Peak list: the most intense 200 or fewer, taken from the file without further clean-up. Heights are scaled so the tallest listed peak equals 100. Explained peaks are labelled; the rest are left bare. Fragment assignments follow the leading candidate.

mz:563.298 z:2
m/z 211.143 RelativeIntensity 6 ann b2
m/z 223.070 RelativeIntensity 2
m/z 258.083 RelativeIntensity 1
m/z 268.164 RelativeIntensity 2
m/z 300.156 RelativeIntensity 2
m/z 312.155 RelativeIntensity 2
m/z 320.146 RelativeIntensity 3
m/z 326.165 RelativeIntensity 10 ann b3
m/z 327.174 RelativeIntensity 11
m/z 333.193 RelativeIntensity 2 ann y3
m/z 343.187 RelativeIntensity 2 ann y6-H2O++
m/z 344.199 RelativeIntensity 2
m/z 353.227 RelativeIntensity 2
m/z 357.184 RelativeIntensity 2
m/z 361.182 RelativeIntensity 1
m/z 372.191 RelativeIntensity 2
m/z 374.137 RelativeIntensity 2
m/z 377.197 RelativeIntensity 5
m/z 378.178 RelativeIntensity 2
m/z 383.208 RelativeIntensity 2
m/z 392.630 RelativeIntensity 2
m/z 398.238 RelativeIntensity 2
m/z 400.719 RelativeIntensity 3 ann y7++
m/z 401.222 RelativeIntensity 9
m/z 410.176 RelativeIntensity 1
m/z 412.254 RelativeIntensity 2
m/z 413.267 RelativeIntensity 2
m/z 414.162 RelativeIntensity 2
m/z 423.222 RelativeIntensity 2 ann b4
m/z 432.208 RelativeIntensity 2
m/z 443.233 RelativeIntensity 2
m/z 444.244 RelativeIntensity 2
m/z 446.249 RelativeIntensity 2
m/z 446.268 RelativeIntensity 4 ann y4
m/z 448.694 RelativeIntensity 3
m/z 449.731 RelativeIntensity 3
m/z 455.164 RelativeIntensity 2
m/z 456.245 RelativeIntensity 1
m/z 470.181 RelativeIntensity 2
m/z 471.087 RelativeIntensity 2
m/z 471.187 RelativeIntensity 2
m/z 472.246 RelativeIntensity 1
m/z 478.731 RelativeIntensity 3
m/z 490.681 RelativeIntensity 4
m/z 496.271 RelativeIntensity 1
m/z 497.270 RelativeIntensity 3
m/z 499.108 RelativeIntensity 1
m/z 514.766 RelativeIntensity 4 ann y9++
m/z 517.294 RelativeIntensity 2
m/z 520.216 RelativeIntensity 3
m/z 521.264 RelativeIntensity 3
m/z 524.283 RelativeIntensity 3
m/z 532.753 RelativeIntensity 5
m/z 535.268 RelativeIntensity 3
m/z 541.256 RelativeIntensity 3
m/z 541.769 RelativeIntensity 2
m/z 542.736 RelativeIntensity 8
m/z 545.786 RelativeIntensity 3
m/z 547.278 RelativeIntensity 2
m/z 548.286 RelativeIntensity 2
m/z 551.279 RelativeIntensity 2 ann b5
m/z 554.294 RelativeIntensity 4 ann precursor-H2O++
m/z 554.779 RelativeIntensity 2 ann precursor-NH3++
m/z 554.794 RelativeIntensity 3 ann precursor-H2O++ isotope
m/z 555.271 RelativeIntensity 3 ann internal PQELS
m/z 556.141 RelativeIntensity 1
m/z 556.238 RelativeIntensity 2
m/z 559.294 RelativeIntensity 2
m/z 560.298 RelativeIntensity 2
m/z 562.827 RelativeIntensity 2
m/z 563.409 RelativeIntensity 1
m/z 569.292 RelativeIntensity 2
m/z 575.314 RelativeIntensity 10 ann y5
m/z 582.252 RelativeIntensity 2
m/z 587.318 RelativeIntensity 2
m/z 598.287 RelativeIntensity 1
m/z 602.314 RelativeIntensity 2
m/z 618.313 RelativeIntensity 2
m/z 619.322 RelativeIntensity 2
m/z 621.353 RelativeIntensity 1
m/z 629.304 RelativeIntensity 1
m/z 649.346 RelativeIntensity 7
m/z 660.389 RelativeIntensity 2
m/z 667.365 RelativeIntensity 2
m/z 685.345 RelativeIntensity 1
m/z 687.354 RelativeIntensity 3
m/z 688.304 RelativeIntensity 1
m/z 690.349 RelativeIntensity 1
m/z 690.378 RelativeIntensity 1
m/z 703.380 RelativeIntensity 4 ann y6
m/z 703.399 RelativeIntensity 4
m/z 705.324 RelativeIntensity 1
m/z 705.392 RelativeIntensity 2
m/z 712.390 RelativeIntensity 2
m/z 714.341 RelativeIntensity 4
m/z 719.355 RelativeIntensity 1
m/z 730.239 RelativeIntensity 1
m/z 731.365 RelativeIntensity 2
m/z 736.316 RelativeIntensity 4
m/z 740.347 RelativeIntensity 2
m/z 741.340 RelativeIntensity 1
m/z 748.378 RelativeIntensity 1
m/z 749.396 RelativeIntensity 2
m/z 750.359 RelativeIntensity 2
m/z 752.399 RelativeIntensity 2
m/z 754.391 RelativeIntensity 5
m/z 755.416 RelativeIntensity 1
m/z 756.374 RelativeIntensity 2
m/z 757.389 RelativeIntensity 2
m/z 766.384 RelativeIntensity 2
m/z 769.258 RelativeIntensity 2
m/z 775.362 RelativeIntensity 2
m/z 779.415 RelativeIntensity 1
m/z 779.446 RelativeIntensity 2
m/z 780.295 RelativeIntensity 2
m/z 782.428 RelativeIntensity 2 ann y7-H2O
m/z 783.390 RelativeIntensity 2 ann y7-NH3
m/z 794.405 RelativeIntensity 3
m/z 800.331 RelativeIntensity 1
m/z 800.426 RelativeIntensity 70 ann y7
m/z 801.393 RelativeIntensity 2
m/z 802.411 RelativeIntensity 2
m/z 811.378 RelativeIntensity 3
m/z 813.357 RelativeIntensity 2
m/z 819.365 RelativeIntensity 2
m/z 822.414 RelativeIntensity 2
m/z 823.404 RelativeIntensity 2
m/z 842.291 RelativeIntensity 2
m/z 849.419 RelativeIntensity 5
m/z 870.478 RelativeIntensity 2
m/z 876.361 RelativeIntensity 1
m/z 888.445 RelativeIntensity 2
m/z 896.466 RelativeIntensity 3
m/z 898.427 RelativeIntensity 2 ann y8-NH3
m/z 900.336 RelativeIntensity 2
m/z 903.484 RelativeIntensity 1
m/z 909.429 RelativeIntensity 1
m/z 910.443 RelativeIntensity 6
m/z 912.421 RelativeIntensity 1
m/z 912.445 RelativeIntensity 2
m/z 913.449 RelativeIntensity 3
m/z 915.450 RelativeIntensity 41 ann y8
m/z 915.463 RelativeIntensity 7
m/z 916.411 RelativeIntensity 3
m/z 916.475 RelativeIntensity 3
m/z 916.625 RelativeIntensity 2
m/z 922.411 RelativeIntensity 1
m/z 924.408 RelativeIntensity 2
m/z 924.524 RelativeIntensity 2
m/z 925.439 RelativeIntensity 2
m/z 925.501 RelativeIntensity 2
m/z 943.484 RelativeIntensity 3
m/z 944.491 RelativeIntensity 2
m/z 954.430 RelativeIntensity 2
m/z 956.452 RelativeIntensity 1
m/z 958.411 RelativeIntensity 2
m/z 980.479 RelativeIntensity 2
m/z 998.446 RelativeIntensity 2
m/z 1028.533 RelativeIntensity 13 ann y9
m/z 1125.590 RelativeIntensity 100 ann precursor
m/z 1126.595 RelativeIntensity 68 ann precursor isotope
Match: PIDPQELSAR
Est. probability: 0.99
Other possibilities: none in contention
Modified residues: none
Calculated mass: 1124.5826 Da
Matched intensity: 52%
Cleavages seen: 7 of 9
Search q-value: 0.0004
Organism: Caulobacter vibrioides
Stretches of unproven order: S8-R10

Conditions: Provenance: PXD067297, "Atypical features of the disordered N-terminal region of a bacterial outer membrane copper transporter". Organism: Caulobacter vibrioides NA1000. Digestion enzyme: trypsin. The peptides were measured on timsTOF Pro.